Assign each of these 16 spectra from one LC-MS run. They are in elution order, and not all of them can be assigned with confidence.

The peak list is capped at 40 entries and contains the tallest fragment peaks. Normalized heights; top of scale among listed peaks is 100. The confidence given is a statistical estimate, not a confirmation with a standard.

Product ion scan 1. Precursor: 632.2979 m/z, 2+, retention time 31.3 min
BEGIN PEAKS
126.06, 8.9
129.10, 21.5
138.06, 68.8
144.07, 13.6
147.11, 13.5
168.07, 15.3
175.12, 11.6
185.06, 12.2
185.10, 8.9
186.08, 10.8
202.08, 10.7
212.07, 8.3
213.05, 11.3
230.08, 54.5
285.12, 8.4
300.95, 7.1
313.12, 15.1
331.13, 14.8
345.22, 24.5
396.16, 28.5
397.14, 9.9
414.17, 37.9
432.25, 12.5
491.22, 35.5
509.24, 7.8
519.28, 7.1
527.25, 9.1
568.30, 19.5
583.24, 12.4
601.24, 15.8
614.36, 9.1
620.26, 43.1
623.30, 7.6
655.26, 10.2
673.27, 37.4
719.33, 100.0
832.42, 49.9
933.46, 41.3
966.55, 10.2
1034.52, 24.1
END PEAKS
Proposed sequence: DNTTIVEGS(+27.99)GDK
Confidence: 0.85
PTMs: formylation on S9
Bonds covered: 7 of 11
Precursor neutral mass: 1262.581 Da
Fragment matches: 719.33 y7 | 230.08 b2 | 832.42 y8 | 620.26 y6 | 933.46 y9 | 414.17 b4-H2O | 491.22 y5 | 1034.52 y10 | 129.10 y1-H2O | 313.12 b3-H2O | 331.13 b3 | 147.11 y1 | 213.05 b2-NH3 | 202.08 a2 | 527.25 b5-H2O | 212.07 b2-H2O | 509.24 y10-NH3++ | 623.30 precursor-H2O++

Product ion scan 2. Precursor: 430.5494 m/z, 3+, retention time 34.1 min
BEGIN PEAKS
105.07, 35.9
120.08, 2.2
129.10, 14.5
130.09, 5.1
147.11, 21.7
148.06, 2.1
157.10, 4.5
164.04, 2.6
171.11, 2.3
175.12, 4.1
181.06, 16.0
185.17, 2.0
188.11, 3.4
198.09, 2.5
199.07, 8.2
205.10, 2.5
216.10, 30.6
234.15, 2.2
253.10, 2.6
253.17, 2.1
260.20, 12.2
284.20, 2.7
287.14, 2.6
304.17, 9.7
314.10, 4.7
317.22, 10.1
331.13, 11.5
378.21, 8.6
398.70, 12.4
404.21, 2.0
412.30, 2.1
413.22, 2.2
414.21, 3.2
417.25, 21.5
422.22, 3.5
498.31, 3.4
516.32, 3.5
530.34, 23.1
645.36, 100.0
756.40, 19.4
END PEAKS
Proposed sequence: TMDHLNTELSK selected as M+1
Confidence: 0.30
Precursor neutral mass: 1288.626 Da (M+1 peak)
Fragment matches: 147.11 y1 | 130.09 y1-NH3 | 205.10 a2 | 234.15 y2

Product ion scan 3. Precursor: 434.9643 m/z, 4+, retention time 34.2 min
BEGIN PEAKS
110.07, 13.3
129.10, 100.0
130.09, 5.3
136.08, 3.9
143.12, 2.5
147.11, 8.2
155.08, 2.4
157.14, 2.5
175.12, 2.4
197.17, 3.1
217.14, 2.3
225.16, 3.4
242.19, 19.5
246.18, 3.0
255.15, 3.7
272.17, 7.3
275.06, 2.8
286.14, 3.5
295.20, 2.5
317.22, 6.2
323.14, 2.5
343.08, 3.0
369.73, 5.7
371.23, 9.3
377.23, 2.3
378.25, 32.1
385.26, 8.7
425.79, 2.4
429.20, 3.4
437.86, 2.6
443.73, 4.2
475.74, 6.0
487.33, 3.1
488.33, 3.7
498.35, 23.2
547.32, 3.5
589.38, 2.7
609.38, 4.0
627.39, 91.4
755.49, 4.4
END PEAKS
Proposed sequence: not identified
Precursor neutral mass: 1735.828 Da

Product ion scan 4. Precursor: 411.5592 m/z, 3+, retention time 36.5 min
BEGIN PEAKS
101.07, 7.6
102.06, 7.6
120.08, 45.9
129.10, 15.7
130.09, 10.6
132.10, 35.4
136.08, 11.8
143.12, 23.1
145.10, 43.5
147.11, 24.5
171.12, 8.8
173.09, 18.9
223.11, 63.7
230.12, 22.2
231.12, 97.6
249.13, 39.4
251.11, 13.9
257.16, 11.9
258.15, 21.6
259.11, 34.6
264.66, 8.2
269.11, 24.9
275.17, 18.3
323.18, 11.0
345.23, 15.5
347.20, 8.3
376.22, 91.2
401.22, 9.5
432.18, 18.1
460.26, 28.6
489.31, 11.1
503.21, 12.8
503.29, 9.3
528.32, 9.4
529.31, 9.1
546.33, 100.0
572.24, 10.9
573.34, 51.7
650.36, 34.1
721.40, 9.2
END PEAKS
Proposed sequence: QSISYHEIVR selected as M+1
Confidence: 0.50
Close rivals: VMKEQNNLQK selected as M+1 (0.10)
Precursor neutral mass: 1231.656 Da (M+1 peak)
Fragment matches, taking the likeliest candidate: 257.16 y2-NH3 | 136.08 imm Y | 102.06 imm E | 101.07 a1

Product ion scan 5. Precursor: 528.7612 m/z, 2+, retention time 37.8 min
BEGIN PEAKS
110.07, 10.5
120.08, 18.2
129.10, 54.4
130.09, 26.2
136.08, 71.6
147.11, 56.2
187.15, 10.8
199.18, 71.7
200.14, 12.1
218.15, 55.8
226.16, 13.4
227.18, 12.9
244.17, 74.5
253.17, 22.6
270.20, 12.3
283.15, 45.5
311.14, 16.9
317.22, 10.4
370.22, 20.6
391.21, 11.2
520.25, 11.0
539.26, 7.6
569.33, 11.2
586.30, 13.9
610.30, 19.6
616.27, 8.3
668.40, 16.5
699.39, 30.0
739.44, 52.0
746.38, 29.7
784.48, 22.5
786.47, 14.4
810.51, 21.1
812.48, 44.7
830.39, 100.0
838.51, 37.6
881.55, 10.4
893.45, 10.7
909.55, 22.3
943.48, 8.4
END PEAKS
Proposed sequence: YFLQQN(+0.98)DK
Confidence: 0.25
Close rivals: YFLQQ(+0.98)NDK (0.10)
Precursor neutral mass: 1055.508 Da
Fragment matches, taking the likeliest candidate: 136.08 imm Y | 147.11 y1 | 283.15 a2 | 746.38 y6 | 130.09 y1-NH3 | 120.08 imm F | 311.14 b2 | 893.45 y7 | 616.27 y5-NH3

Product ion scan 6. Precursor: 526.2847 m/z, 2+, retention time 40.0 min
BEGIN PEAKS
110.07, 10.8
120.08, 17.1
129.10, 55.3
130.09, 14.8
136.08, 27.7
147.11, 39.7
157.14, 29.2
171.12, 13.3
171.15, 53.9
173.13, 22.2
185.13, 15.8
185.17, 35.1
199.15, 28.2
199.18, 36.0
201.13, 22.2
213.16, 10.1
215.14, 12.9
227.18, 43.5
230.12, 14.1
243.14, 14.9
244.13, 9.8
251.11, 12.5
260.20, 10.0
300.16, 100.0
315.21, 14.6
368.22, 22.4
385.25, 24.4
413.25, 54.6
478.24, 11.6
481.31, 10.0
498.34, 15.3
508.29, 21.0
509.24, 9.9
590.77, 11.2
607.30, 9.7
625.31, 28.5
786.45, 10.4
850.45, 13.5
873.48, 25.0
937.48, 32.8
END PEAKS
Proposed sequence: ISDNLTM(+15.99)LK selected as M+1
Confidence: 0.99
PTMs: oxidation on M7
Bonds covered: 5 of 8
Precursor neutral mass: 1050.555 Da (M+1 peak)
Fragment matches: 129.10 y1-H2O | 147.11 y1 | 937.48 y8 | 873.48 y8-CH4SO | 173.13 a2 | 201.13 b2 | 508.29 y4 | 130.09 y1-NH3 | 850.45 y7 | 786.45 y7-CH4SO | 260.20 y2

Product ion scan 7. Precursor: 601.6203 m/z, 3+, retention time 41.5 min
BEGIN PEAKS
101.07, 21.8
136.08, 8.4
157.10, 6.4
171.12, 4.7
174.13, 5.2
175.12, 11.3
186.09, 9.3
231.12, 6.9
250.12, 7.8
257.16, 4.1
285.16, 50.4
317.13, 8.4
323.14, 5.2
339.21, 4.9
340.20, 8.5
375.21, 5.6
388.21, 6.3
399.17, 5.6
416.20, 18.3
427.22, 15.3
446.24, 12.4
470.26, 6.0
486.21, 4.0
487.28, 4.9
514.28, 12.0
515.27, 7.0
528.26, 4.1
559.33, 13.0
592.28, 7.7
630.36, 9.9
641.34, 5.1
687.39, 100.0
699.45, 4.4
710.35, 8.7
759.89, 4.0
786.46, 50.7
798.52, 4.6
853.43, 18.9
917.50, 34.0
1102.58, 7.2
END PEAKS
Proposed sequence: QPGGYMESVPDLHESR selected as M+1
Confidence: 0.90
PTMs: none
Bonds covered: 4 of 15
Precursor neutral mass: 1801.839 Da (M+1 peak)
Fragment matches: 101.07 a1 | 853.43 y7 | 427.22 y7++ | 175.12 y1 | 136.08 imm Y | 323.14 b4-NH3 | 641.34 y5 | 528.26 y4 | 486.21 b5-NH3

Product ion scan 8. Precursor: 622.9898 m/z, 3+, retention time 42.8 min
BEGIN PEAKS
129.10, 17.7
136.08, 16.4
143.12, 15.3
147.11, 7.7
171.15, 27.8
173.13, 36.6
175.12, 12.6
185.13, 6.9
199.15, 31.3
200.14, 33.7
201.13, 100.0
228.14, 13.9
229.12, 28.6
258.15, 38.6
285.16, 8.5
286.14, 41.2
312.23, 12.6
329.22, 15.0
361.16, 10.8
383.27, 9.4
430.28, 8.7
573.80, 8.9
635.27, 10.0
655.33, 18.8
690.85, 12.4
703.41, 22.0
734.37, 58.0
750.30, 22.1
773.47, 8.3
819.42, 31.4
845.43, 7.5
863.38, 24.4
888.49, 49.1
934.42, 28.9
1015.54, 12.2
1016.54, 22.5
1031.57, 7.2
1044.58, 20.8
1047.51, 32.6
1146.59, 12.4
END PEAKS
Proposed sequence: DLGISAYDEETNKGVVR selected as M+1
Confidence: 0.99
PTMs: none
Bonds covered: 10 of 16
Precursor neutral mass: 1865.948 Da (M+1 peak)
Fragment matches: 201.13 a2 | 734.37 y13++ | 286.14 b3 | 258.15 a3 | 819.42 y15++ | 199.15 int. VV | 229.12 b2 | 171.15 int. VV-CO | 655.33 y11++ | 136.08 imm Y | 175.12 y1 | 1146.59 y10 | 690.85 y12++ | 573.80 y10++ | 430.28 y4 | 773.47 y7 | 1031.57 y9

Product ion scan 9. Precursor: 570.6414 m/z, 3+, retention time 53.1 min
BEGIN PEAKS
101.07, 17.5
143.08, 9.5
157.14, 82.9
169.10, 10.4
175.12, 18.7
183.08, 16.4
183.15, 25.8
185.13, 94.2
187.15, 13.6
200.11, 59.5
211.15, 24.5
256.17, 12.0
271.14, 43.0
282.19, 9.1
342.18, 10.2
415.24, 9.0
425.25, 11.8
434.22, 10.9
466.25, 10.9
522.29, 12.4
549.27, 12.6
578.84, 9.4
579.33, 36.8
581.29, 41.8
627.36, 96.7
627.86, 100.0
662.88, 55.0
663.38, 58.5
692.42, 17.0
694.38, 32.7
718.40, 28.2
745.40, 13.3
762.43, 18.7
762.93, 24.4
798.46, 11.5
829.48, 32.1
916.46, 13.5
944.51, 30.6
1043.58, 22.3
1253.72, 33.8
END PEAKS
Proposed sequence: KTGDFPVGNVIFMQR selected as M+1
Confidence: 0.90
PTMs: none
Bonds covered: 7 of 14
Precursor neutral mass: 1708.902 Da (M+1 peak)
Fragment matches: 581.29 y4 | 694.38 y5 | 175.12 y1 | 101.07 imm Q | 916.46 b9 | 745.40 b7 | 549.27 b5 | 434.22 y3

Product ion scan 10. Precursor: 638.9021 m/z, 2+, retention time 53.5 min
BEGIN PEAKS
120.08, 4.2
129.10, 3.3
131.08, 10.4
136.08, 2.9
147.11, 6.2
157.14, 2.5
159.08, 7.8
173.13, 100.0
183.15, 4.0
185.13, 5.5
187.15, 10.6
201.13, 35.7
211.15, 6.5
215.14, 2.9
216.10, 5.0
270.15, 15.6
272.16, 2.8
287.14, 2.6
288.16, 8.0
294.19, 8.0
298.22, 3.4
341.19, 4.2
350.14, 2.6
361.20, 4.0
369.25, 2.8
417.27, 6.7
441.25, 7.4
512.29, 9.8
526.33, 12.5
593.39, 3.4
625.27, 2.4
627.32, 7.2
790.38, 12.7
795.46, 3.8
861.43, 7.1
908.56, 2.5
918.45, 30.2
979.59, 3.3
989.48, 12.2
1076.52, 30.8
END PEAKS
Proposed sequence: LAIAIAMPHVIK
Confidence: 0.90
PTMs: none
Bonds covered: 6 of 11
Precursor neutral mass: 1275.790 Da
Cleavage: one end was not made by the enzyme
Fragment matches: 147.11 y1 | 185.13 b2 | 795.46 y7 | 298.22 b3 | 593.39 y5 | 979.59 y9 | 129.10 y1-H2O | 369.25 b4 | 908.56 y8 | 157.14 a2

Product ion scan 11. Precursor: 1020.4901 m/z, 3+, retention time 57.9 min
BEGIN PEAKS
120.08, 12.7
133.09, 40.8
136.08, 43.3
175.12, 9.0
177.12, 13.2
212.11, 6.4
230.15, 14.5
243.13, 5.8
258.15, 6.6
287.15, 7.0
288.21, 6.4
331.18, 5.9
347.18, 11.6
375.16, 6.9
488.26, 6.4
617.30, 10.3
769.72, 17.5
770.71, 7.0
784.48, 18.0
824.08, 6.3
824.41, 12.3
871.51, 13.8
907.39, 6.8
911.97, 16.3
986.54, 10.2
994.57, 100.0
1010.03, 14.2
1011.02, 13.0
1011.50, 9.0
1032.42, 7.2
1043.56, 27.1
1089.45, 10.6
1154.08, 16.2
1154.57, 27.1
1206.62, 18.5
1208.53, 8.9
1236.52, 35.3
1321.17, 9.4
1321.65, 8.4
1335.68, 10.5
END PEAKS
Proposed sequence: RWDSDEGWGFPGGYLEYGDSPTQAVIR selected as M+1
Confidence: 0.90
PTMs: none
Bonds covered: 11 of 26
Precursor neutral mass: 3058.448 Da (M+1 peak)
Fragment matches: 136.08 imm Y | 1236.52 b10 | 1043.56 y10 | 1206.62 y11 | 784.48 y7 | 911.97 y17++ | 871.51 y8 | 120.08 imm F | 1089.45 b9 | 1335.68 y12 | 617.30 int. PGGYLE | 986.54 y9 | 175.12 y1 | 1208.53 a10 | 1032.42 b8 | 288.21 y2 | 212.11 int. PGG | 488.26 int. PGGYL

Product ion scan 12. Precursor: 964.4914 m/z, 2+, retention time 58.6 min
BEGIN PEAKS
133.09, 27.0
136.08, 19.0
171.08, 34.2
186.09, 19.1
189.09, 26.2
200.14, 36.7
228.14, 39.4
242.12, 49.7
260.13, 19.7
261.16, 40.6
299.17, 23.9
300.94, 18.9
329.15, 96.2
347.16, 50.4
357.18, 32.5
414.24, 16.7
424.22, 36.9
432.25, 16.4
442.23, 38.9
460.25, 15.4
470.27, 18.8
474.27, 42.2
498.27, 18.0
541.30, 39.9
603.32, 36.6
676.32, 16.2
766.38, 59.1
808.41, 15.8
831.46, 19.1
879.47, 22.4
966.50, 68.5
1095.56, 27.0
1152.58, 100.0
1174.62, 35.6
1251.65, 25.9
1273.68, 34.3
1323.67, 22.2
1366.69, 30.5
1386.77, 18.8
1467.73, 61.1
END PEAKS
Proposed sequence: TSASITDVWSLYENVNK selected as M+1
Confidence: 0.99
PTMs: none
Bonds covered: 13 of 16
Precursor neutral mass: 1926.968 Da (M+1 peak)
Fragment matches: 1152.58 y9 | 329.15 b4-H2O | 966.50 y8 | 1467.73 y12 | 766.38 y6 | 347.16 b4 | 242.12 b3-H2O | 474.27 y4 | 261.16 y2 | 442.23 b5-H2O | 603.32 y5 | 171.08 b2-H2O | 1366.69 y11 | 189.09 b2 | 1251.65 y10 | 879.47 y7 | 260.13 b3 | 136.08 imm Y | 432.25 a5 | 676.32 b7 | 460.25 b5

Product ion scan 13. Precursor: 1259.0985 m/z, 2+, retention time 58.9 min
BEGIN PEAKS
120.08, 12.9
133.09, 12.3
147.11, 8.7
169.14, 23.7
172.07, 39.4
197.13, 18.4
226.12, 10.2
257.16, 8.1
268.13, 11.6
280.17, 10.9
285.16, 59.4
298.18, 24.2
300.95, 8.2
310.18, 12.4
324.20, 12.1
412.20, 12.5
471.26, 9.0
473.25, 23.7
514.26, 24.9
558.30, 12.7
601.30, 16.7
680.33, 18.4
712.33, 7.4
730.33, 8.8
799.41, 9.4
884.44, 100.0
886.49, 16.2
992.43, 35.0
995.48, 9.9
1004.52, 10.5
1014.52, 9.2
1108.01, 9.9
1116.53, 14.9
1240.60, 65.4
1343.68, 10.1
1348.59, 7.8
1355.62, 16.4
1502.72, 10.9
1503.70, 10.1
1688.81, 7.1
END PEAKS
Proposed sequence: NGLPVTTDSEFDPMQPWQYYK selected as M+1
Confidence: 0.90
PTMs: none
Bonds covered: 9 of 20
Precursor neutral mass: 2516.182 Da (M+1 peak)
Fragment matches: 884.44 y6 | 1240.60 y9 | 285.16 b3 | 172.07 b2 | 514.26 int. PVTTD | 298.18 int. PVT | 169.14 int. PV-CO | 473.25 y3 | 197.13 int. PV | 601.30 y4 | 1355.62 y10 | 1116.53 y18++ | 120.08 imm F | 412.20 int. QPW | 310.18 y2 | 268.13 b3-NH3 | 280.17 int. PVT-H2O | 226.12 int. QP | 1108.01 y18-NH3++ | 995.48 y7-NH3 | 147.11 y1 | 257.16 a3

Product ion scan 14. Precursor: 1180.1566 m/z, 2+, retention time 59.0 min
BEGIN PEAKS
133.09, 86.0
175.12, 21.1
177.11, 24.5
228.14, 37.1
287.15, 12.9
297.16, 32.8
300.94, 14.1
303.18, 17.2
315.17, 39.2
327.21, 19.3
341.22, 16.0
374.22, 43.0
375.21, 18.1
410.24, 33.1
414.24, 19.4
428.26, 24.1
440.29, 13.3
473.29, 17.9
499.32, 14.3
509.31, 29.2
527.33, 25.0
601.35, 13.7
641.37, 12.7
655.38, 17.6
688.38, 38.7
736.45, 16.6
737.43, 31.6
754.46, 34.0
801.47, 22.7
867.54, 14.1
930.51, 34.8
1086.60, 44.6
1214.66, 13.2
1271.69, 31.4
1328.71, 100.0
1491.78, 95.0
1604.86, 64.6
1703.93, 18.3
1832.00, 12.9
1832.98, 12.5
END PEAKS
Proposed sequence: LNSIVQVIYGGQGVELSQVAQR selected as M+1
Confidence: 0.99
PTMs: none
Bonds covered: 19 of 21
Precursor neutral mass: 2358.299 Da (M+1 peak)
Fragment matches: 1328.71 y13 | 1491.78 y14 | 1604.86 y15 | 1086.60 y10 | 374.22 y3 | 315.17 b3 | 688.38 y6 | 228.14 b2 | 930.51 y8 | 754.46 b7 | 410.24 b4-H2O | 297.16 b3-H2O | 737.43 b7-NH3 | 1271.69 y12 | 509.31 b5-H2O | 527.33 b5 | 428.26 b4 | 801.47 y7 | 175.12 y1 | 414.24 int. NSIV | 327.21 int. VQV | 1703.93 y16 | 473.29 y4 | 655.38 b6 | 303.18 y2 | 736.45 b7-H2O | 341.22 int. IVQ | 867.54 b8 | 601.35 y5 | 440.29 int. IVQV | 1214.66 y11 | 1832.00 y17

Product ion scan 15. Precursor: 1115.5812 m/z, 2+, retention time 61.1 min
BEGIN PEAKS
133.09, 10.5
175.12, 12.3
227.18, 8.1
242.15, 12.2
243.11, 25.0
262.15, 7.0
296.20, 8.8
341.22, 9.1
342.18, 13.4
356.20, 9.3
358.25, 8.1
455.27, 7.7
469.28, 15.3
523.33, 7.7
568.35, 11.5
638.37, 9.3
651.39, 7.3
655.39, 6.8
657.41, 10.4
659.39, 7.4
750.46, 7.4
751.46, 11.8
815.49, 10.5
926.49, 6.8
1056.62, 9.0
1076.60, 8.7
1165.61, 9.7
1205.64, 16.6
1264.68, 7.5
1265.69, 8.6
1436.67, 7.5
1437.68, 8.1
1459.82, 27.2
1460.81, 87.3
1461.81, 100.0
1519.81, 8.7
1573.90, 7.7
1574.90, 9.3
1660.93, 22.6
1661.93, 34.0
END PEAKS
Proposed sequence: IQSFSFSNIENFSAGNLVVR selected as M+1
Confidence: 0.90
PTMs: none
Bonds covered: 7 of 19
Precursor neutral mass: 2229.148 Da (M+1 peak)
Fragment matches: 1205.64 y11 | 175.12 y1 | 242.15 b2 | 815.49 y8 | 657.41 y6 | 1519.81 y14 | 1076.60 y10

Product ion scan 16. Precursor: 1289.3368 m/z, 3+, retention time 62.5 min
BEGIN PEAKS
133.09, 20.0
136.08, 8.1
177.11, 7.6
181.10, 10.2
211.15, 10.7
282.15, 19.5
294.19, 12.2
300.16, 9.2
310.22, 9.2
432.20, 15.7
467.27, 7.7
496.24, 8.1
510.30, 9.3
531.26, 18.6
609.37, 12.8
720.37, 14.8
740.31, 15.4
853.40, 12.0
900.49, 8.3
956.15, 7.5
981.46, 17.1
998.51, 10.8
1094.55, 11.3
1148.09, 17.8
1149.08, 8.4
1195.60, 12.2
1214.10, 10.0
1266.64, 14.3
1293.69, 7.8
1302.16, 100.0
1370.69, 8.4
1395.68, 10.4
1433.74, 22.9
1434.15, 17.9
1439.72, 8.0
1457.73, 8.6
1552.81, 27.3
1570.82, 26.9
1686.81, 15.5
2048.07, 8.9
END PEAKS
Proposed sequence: FLQVFQHQNDLSIPTTPLVYQEATLQIDESDFK selected as M+1
Confidence: 0.90
PTMs: none
Bonds covered: 15 of 32
Precursor neutral mass: 3864.989 Da (M+1 peak)
Fragment matches: 1552.81 b13-H2O | 1570.82 b13 | 1433.74 b25-H2O++ | 282.15 int. PTT-H2O | 1148.09 y20++ | 981.46 y8 | 1686.81 y14 | 740.31 y6 | 720.37 b12-H2O++ | 1266.64 y11 | 609.37 int. PTTPLV | 294.19 y2 | 1195.60 y10 | 853.40 y7 | 1094.55 y9 | 998.51 y17++ | 211.15 int. IP | 1395.68 y12 | 510.30 int. PTTPL | 300.16 int. PTT | 310.22 int. PLV | 1457.73 b12 | 1370.69 b11 | 900.49 b7 | 136.08 imm Y | 496.24 y4 | 1439.72 b12-H2O

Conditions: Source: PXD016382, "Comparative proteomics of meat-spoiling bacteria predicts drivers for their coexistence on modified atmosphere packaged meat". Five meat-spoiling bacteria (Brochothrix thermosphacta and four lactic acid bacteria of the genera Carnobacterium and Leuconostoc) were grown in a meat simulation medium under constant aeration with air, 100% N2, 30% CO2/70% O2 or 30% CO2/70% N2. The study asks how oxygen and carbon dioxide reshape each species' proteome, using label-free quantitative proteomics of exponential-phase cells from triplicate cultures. Sample conditions: material: bacterial cells; medium: meat simulation medium; time: exponential growth phase. The proteins were cleaved with trypsin. Mass spectrometer: Q Exactive HF-X. Fragmentation method: HCD.